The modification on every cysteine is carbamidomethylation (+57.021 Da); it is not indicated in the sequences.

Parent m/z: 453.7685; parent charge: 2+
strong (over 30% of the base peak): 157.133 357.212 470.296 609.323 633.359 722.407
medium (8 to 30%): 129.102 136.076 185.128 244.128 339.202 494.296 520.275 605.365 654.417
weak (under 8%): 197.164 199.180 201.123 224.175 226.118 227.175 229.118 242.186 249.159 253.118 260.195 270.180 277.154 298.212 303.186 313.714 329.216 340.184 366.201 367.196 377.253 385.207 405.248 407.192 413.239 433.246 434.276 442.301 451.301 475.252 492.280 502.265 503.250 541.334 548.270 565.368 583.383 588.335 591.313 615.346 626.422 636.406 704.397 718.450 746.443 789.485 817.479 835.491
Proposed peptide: ALLDKLYA
Probability: 99%
Modified residues: none
Monoisotopic mass: 905.5222 Da
Error: +0.3 ppm
Matched intensity: 74%
Bonds covered: 7 of 7
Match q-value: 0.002
Protein match: U3 small nucleolar ribonucleoprotein protein IMP3 (IMP3, Q9NV31)
Residues the ladder does not order: none
Labelled peaks: a2 = 157.133 | int LLDK = 470.296 | y6 = 722.407 | int LDK = 357.212 | y5 = 609.323 | b2 = 185.128 | immonium Y = 136.076 | b6 = 654.417 | int DKLY = 520.275 | int DK = 244.128 | y4 = 494.296 | y2 = 253.118 | int LL-CO = 199.180 | y6-H2O = 704.397 | b6-H2O = 636.406 | int LY = 277.154 | b5 = 541.334 | int LY-CO = 249.159 | y7 = 835.491 | b7 = 817.479 | int KLY = 405.248 | b4 = 413.239 | int LD = 229.118 | y3 = 366.201 | int LL = 227.175 | b3 = 298.212 | y5-H2O = 591.313 | a6 = 626.422 | int KL = 242.186 | a7 = 789.485 | int LD-CO = 201.123

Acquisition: Experimental condition: organism: Homo sapiens infected with Mycobacterium bovis BCG; strain: THP-1; material: macrophage-like cells (PMA-differentiated); treatment: infection with BCG-GFP; extract: HLA class I-bound peptides (W6/32 immunoprecipitation); fraction: pooled even HPLC fractions. The spectra come from peptides that were not subjected to protease digestion. The spectra were recorded on Orbitrap Fusion Lumos.